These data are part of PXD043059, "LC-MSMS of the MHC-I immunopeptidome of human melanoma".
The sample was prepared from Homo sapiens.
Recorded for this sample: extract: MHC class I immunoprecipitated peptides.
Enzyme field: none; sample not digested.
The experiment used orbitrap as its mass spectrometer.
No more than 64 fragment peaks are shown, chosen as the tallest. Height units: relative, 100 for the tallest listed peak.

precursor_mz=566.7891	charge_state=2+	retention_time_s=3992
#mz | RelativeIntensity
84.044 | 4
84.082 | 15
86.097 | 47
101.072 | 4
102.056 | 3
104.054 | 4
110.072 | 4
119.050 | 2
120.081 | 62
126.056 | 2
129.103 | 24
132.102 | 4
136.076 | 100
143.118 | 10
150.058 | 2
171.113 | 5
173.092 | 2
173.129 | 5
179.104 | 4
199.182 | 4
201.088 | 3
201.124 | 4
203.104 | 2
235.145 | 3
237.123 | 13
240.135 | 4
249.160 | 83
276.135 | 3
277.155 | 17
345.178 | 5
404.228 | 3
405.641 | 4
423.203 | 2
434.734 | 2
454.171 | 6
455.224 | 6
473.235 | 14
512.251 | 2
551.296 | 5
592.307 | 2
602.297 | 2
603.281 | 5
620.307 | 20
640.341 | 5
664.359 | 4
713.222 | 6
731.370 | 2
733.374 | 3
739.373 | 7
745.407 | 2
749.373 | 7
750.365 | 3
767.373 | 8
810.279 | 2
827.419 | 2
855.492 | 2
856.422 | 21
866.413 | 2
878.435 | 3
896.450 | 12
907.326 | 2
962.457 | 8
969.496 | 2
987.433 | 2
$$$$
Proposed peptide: YLSEKQFFA
Confidence: 0.99
Chemical formula: C55H77N11O15; Calculated mass: 1131.5601 Da; Precursor error: +3.2 ppm; Bonds covered: 6 of 8; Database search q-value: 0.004; Observed mass: 1131.564 Da
Peak identities:
y2	237.123
y4	512.251
y5	640.341
y7	856.422
y8	969.496
b2	277.155
b6	749.373
b7	896.450
b6-H2O	731.370
b7-H2O	878.435
a2	249.160
internal LS-CO	173.129
internal LS	201.124
internal QF	276.135
internal SEK	345.178
internal KQF	404.228
internal QFF	423.203
internal SEKQ	473.235
internal KQFF	551.296
imm. E-H2O	84.044
imm. K-NH3	84.082
imm. L/I	86.097
imm. Q	101.072
imm. E	102.056
imm. F	120.081
imm. Y	136.076